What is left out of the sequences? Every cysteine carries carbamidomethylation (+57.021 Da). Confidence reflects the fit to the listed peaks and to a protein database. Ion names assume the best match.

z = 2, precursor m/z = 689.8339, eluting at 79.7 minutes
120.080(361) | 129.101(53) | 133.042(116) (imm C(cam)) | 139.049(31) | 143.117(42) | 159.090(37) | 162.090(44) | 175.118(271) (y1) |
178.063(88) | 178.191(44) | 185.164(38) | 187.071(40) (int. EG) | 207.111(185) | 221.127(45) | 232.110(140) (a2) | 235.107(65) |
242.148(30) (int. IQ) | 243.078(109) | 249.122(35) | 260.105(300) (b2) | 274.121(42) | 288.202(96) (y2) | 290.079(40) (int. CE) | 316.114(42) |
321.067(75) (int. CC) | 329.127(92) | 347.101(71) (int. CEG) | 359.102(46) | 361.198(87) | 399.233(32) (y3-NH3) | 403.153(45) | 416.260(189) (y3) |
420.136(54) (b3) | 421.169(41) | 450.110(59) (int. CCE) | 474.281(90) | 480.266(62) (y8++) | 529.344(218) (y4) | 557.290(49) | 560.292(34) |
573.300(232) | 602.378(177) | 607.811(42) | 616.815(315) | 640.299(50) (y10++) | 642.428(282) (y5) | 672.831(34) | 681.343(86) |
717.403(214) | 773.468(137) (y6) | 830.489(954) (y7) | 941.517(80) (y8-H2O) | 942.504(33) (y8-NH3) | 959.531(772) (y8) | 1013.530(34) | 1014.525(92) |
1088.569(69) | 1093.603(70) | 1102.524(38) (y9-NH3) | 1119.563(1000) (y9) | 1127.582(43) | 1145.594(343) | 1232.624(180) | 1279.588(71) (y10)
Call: VCCEGMLIQLR, firm
Modifications: only the fixed ones | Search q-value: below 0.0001 | Source protein: PAT complex subunit CCDC47 (CCDC47, Q96A33) | Position in protein: 213-223 | Order taken from the database: none
Likely co-fragmented peptide: FSGEELDKLWR, charge 2, m/z 690.35; its peaks: b2 = 235.11, y2 = 361.20, b4 = 421.17, y3 = 474.28, y4 = 602.38, y5 = 717.40, y8 = 1088.57, y9 = 1145.59, y10 = 1232.62

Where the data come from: Sample organism: Homo sapiens. Conditions of this sample: material: retinal pigment epithelium, organelle-enriched fraction; clinical group: no AMD (Minnesota Grading System stage 1). The digest was prepared with trypsin. Acquisition instrument: Orbitrap Fusion Lumos.